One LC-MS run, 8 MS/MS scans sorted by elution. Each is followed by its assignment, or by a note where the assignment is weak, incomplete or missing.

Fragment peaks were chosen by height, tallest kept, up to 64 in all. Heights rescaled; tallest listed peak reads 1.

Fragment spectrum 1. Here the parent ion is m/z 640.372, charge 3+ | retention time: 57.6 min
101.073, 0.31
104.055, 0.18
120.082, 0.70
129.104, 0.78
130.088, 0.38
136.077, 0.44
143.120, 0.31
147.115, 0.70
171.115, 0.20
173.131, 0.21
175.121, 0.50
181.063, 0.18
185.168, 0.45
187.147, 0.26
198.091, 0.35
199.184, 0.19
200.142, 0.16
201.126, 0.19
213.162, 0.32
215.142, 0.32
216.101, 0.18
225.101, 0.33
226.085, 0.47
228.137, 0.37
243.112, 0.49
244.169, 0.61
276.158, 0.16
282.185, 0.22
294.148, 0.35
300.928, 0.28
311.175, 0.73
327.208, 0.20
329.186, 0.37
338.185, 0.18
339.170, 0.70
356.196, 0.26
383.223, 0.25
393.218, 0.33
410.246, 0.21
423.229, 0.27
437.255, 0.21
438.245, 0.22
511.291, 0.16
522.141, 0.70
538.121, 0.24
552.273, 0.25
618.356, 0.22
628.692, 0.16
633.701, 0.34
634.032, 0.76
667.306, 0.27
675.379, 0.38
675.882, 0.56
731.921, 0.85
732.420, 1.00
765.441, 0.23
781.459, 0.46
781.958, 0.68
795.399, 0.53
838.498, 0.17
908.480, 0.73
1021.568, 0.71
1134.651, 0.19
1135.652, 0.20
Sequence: QNIVLNTLLLKDEFEK picked at isotope +2 (almost certain)
Modifications: none | Share of listed intensity explained: 76% | Backbone bonds with an ion: 14 of 15 | Observed mass: 1918.094 Da (M+2 peak)
Annotation:
y1: 147.115
y2: 276.158
y3: 423.229
y4: 552.273
y5: 667.306
y6: 795.399
y7: 908.480
y8: 1021.568
y8++: 511.291
y9: 1134.651
y10++: 618.356
y11++: 675.379
y12++: 731.921
y13++: 781.459
b2: 243.112
b3: 356.196
y1-H2O: 129.104
y1-NH3: 130.088
b2-H2O: 225.101
b2-NH3: 226.085
b3-H2O: 338.185
b3-NH3: 339.170
b4-H2O: 437.255
b4-NH3: 438.245
b7-H2O: 765.441
a1: 101.073
p-H2O+++: 633.701
p-NH3+++: 634.032
int(IV-CO): 185.168
int(TL-CO): 187.147
int(NT-H2O): 198.091
int(NI-CO): 200.142
int(IV): 213.162
int(TL): 215.142
int(NT): 216.101
int(NI): 228.137
int(LNT-H2O): 311.175
int(NIV): 327.208
int(LNT): 329.186
immonium F: 120.082
y11++ M+1: 675.882
y12++ M+1: 732.420
y13++ M+1: 781.958
y9 M+1: 1135.652

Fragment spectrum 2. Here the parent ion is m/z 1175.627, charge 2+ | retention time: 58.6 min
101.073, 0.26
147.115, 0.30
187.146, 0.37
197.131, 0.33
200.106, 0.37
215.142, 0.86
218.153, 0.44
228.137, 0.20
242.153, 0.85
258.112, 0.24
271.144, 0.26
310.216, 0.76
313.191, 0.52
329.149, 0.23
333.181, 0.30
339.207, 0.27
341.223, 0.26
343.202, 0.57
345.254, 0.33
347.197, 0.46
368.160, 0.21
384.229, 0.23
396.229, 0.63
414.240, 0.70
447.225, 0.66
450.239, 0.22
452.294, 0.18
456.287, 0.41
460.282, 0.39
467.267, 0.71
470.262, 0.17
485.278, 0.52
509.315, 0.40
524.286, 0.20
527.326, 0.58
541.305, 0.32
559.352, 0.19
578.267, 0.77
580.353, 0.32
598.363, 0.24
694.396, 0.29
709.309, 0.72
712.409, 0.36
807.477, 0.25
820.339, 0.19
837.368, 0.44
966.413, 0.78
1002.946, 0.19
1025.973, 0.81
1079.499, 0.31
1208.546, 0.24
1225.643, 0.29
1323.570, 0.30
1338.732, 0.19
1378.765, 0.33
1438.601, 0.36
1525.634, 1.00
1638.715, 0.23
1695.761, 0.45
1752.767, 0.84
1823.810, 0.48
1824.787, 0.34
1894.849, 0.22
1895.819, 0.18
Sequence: LVQEALNNELSETTTFVIAEK picked at isotope +1 (more likely than not) or LVQEALN[Deamidated]NELSETTTFVIAEK (less likely) or LVQEALNN[Deamidated]ELSETTTFVIAEK (less likely)
Either deamidation, or the instrument picked a heavier isotope.
Observed mass: 2349.239 Da (M+1 peak)
Annotation for the first candidate:
y1: 147.115
y3: 347.197
y4: 460.282
y5: 559.352
y7: 807.477
y11: 1225.643
y12: 1338.732
b3: 341.223
b4: 470.262
b5: 541.305
immonium Q: 101.073

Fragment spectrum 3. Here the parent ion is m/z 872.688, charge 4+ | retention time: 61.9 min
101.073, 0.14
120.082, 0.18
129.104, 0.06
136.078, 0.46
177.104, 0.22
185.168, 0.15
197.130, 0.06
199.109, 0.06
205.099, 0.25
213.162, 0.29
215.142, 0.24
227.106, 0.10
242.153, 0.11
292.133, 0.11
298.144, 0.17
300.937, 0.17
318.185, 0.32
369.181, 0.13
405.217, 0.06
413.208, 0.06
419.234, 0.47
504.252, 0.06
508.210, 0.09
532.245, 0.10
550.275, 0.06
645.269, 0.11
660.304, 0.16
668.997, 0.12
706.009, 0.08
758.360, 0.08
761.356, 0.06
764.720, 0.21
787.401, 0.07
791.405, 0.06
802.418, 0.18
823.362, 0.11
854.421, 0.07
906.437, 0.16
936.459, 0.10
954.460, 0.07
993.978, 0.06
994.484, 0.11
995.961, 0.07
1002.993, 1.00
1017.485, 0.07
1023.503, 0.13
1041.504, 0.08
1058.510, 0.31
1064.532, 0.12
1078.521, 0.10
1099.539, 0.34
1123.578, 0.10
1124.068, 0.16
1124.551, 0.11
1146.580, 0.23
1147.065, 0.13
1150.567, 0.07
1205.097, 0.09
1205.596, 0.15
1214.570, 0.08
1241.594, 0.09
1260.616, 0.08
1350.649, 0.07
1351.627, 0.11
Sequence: GFITPEAAYQYLQPSIDQLHDPMLLHDMDK picked at isotope +1 (highly likely)
Modifications: none | Share of listed intensity explained: 71% | Backbone bonds with an ion: 14 of 29 | Observed mass: 3486.723 Da (M+1 peak)
Annotation:
y4: 508.210
y5: 645.269
y6: 758.360
y9: 1099.539
y9++: 550.275
y10: 1214.570
y11: 1351.627
y16++: 954.460
y17++: 1002.993
y17+++: 668.997
y20++: 1205.097
y22++: 1350.649
y26+++: 1023.503
b2: 205.099
b3: 318.185
b4: 419.234
b8: 787.401
b10: 1078.521
b11: 1241.594
y1-H2O: 129.104
y7-NH3: 854.421
y17-H2O++: 993.978
y17-NH3++: 994.484
y18-NH3++: 1058.510
y21-NH3++: 1260.616
a2: 177.104
int(IT-H2O): 197.130
int(TP): 199.109
int(IT): 215.142
int(PE): 227.106
int(LQ): 242.153
int(YQ): 292.133
int(PEA): 298.144
int(PEAA): 369.181
int(QYL): 405.217
int(PSID): 413.208
int(PEAAY): 532.245
int(PEAAYQ): 660.304
immonium Q: 101.073
immonium F: 120.082
immonium Y: 136.078
y20++ M+1: 1205.596

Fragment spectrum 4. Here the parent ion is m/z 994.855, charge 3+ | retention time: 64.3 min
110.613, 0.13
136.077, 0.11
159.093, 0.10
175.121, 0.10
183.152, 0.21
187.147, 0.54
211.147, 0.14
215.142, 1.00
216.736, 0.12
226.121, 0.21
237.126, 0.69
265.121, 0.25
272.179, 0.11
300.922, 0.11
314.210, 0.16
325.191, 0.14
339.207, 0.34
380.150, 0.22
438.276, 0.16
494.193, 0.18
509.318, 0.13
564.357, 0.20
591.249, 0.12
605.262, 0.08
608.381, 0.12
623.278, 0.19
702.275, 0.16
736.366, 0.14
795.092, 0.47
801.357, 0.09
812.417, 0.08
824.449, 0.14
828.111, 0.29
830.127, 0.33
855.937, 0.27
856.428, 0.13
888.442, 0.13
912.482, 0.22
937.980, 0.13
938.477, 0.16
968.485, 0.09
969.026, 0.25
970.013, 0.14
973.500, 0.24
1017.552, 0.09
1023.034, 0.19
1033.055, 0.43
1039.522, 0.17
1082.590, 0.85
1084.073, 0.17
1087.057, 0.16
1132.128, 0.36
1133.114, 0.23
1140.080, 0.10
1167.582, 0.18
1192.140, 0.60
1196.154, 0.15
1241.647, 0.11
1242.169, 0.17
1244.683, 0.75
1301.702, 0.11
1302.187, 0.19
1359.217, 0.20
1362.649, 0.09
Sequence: TYDNPQVVQLISSQLDVDRMDYLLR picked at isotope +1 (almost certain)
Modifications: none | Share of listed intensity explained: 42% | Backbone bonds with an ion: 13 of 24 | Observed mass: 2981.543 Da (M+1 peak)
Annotation:
y1: 175.121
y4: 564.357
y13++: 812.417
y14++: 855.937
y15++: 912.482
y16++: 969.026
y17++: 1033.055
y18++: 1082.590
y19++: 1132.128
y20++: 1196.154
y21++: 1244.683
y22++: 1301.702
y23++: 1359.217
b2: 265.121
b3: 380.150
b4: 494.193
b5: 591.249
b6-NH3: 702.275
b7-NH3: 801.357
a2: 237.126
int(LIS): 314.210
int(PQV): 325.191
immonium Y: 136.077

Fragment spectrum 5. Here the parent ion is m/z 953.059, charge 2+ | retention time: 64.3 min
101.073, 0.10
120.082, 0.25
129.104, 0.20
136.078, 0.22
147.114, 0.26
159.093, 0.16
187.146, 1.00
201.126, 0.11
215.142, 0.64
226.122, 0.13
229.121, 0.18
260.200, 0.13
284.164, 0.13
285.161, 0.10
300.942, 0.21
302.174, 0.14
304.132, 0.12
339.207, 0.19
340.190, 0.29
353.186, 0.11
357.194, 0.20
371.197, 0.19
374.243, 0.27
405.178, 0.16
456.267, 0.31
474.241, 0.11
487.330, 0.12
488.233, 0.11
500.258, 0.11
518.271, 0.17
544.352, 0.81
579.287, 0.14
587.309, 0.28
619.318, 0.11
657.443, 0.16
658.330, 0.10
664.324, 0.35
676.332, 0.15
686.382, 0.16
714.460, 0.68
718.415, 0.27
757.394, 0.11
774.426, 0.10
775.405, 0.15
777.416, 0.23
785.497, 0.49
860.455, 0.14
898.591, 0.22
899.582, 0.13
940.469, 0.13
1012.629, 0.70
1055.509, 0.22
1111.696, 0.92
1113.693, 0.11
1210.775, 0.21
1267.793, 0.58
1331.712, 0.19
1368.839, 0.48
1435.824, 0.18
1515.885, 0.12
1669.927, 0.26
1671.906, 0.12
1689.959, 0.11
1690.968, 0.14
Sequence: TISSFTGVVNLAGIGLNLK picked at isotope +1 (almost certain)
Modifications: none | Share of listed intensity explained: 61% | Backbone bonds with an ion: 16 of 18 | Observed mass: 1904.103 Da (M+1 peak)
Annotation:
y1: 147.114
y2: 260.200
y3: 374.243
y4: 487.330
y5: 544.352
y6: 657.443
y7: 714.460
y8: 785.497
y9: 898.591
y10: 1012.629
y11: 1111.696
y12: 1210.775
y13: 1267.793
y14: 1368.839
y17: 1689.959
b2: 215.142
b3: 302.174
y1-H2O: 129.104
b3-H2O: 284.164
b4-H2O: 371.197
b5-H2O: 518.271
b6-H2O: 619.318
b7-H2O: 676.332
b8-H2O: 775.405
a2: 187.146
int(IS): 201.126
int(GLN): 285.161
immonium F: 120.082
y17 M+1: 1690.968

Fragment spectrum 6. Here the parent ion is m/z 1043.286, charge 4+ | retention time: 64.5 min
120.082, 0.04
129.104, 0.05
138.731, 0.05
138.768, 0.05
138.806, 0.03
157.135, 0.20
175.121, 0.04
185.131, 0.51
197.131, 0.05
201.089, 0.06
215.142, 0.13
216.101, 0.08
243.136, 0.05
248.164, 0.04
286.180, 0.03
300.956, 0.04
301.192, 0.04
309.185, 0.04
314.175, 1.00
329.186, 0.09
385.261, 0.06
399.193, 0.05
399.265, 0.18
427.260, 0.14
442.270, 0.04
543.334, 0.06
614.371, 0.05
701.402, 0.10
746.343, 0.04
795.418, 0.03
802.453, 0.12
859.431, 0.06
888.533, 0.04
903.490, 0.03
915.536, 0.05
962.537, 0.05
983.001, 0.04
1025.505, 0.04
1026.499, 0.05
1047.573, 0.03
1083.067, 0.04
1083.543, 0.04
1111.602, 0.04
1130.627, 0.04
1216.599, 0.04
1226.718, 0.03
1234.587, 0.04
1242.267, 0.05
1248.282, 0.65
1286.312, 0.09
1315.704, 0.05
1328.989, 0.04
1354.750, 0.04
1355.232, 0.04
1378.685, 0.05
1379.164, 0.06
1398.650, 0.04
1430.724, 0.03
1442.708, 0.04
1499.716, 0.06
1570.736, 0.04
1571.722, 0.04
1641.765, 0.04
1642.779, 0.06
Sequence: IAEIPTAEFAEIKAEFEDTVENYKDNASQLTSASAPIR picked at isotope +1 (highly likely)
Modifications: none | Share of listed intensity explained: 74% | Backbone bonds with an ion: 17 of 37 | Observed mass: 4169.115 Da (M+1 peak)
Annotation:
y1: 175.121
y3: 385.261
y5: 543.334
y6: 614.371
y7: 701.402
y8: 802.453
y9: 915.536
y11: 1130.627
y13: 1315.704
y14: 1430.724
y18++: 983.001
y20++: 1083.067
y25++: 1378.685
y26++: 1442.708
y34+++: 1248.282
y36+++: 1328.989
b2: 185.131
b3: 314.175
b4: 427.260
a2: 157.135
a3: 286.180
a4: 399.265
int(LT-H2O): 197.131
int(AE): 201.089
int(LT): 215.142
int(SQ): 216.101
int(EI): 243.136
int(KAE): 329.186
int(PTAE): 399.193
int(AEIK): 442.270
immonium F: 120.082

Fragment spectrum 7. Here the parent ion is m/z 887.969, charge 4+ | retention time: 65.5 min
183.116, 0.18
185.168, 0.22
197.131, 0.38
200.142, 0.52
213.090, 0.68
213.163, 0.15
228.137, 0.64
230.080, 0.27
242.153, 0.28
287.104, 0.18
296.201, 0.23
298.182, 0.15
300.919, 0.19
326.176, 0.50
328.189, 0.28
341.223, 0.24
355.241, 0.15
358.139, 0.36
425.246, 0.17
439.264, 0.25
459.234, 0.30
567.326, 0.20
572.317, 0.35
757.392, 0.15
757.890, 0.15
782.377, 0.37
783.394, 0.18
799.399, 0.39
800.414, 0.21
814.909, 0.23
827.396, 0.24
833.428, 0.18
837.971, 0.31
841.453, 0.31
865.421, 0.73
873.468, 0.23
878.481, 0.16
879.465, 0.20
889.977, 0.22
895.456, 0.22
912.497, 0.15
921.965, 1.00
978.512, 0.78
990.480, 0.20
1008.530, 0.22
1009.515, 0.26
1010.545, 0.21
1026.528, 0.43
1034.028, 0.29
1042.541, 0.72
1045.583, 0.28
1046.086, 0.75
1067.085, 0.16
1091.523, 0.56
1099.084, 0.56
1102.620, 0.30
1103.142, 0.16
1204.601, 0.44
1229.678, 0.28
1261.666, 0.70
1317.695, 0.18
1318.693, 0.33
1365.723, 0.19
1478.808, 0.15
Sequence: QVLTDNQLNPDIIQLITDTSHESVSTLLHM[Oxidation]R picked at isotope +1 (highly likely)
Modifications: oxidation on M30 | Share of listed intensity explained: 65% | Backbone bonds with an ion: 13 of 30 | Observed mass: 3547.847 Da (M+1 peak)
Annotation:
y7: 873.468
y13++: 757.392
y14++: 814.909
y15++: 865.421
y16++: 921.965
y17++: 978.512
y18++: 1042.541
y19++: 1099.084
y22++: 1261.666
y22+++: 841.453
y23++: 1318.693
y23+++: 879.465
b2: 228.137
b3: 341.223
b7: 799.399
b8: 912.497
b9: 1026.528
y15-CH4SO++: 833.428
y18-CH4SO++: 1010.545
y18-NH3++: 1034.028
y19-CH4SO++: 1067.085
b4-NH3: 425.246
b7-NH3: 782.377
b8-NH3: 895.456
b9-H2O: 1008.530
b9-NH3: 1009.515
a2: 200.142
int(VL-CO): 185.168
int(PD): 213.090
int(VL): 213.163
int(DN): 230.080
int(QL): 242.153
int(PDI): 326.176
int(IIQ): 355.241
int(DNQ): 358.139
int(PDII): 439.264
y13++ M+1: 757.890

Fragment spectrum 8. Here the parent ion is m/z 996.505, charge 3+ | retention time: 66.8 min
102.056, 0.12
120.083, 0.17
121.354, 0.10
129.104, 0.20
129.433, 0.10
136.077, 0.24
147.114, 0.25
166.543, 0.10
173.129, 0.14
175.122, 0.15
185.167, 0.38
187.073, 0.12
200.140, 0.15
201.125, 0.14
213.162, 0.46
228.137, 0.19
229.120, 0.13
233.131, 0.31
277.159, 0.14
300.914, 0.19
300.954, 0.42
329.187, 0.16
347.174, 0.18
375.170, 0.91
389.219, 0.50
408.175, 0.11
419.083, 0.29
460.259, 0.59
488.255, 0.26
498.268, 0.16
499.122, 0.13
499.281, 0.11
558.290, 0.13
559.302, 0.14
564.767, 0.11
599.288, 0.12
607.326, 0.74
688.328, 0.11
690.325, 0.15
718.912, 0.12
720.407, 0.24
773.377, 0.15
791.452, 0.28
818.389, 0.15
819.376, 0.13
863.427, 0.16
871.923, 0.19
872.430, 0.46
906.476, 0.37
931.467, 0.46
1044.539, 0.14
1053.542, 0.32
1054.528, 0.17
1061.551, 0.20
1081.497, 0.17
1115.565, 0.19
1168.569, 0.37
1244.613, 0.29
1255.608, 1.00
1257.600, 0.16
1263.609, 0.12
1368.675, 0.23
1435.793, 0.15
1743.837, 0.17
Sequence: LVADMSSNILAEPYNISDFDAIFAGGQK picked at isotope +1 (more likely than not) or LVADMSSNILAEPYN[Deamidated]ISDFDAIFAGGQK (less likely)
Either deamidation, or the instrument picked a heavier isotope.
Observed mass: 2986.493 Da (M+1 peak)
Annotation for the first candidate:
y1: 147.114
y4: 389.219
y5: 460.259
y6: 607.326
y7: 720.407
y8: 791.452
y9: 906.476
y10: 1053.542
y11: 1168.569
y12: 1255.608
y13: 1368.675
y16++: 871.923
b2: 213.162
b8: 818.389
b9: 931.467
b10: 1044.539
b11: 1115.565
b12: 1244.613
y1-H2O: 129.104
y16-NH3++: 863.427
b6-H2O: 599.288
a2: 185.167
int(IS-CO): 173.129
int(AD): 187.073
int(NI-CO): 200.140
int(IS): 201.125
int(NI): 228.137
int(PYN): 375.170
int(PYNI): 488.255
immonium E: 102.056
immonium F: 120.083
immonium Y: 136.077
y16++ M+1: 872.430

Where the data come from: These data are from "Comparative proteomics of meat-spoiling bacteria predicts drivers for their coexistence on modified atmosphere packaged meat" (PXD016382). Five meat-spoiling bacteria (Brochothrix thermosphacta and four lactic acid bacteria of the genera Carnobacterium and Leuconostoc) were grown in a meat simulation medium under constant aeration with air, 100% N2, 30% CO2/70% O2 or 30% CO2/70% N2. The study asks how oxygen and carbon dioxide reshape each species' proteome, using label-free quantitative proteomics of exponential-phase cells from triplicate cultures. Recorded for this sample: material: bacterial cells; medium: meat simulation medium; time: exponential growth phase. Enzymatic digestion was performed using trypsin. Instrument: Q Exactive HF-X (fragmentation by HCD).